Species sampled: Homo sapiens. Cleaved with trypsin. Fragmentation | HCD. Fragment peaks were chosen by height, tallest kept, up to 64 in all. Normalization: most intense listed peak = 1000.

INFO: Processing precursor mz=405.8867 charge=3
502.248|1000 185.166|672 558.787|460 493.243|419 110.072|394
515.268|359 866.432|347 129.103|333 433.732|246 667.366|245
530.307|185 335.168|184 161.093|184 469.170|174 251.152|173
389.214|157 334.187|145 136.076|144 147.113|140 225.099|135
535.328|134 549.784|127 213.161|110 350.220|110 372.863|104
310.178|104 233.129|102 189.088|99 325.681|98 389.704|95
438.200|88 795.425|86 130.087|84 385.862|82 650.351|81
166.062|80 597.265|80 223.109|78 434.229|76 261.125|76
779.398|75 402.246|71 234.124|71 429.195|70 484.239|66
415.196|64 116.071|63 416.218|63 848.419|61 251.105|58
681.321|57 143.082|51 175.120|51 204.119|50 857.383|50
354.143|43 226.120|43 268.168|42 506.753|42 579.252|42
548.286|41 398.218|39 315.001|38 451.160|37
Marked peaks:
  147.113 y1 +K
  310.178 y2 +Y
  204.119 y3++ +P
  535.328 y4 +K
  268.168 y4++
  650.351 y5 +D
  325.681 y5++
  779.398 y6 +E
  866.432 y7 +S
  502.248 y8++ +H
  335.168 y8+++
  558.787 y9++ +I
  372.863 y9+++
  213.161 b2 +VI
  350.220 b3 +H
  681.321 b6 +SED
  129.103 y1-H2O
  130.087 y1-NH3
  848.419 y7-H2O
  493.243 y8-H2O++
  549.784 y9-H2O++
  548.286 b5-H2O
  185.166 a2
  225.099 internal HS
  233.129 internal PY-CO
  251.152 internal IH
  261.125 internal PY
  354.143 internal HSE
  469.170 internal HSED
  110.072 immonium H
  136.076 immonium Y
Sequences that fit:
1. VIHSEDKPYK, probability 99%
Mods: none
Calculated mass: 1214.6295 Da
Matched intensity: 65%
Source protein: PR domain zinc finger protein 5 (PRDM5, Q9NQX1)
Residues: 368-377
Species: Homo sapiens
Likely also present: TSYAQHQQVR (3+), giving y1 175.120, b2 189.088, y3 402.246, y4 530.307, y5 667.366, y6 795.425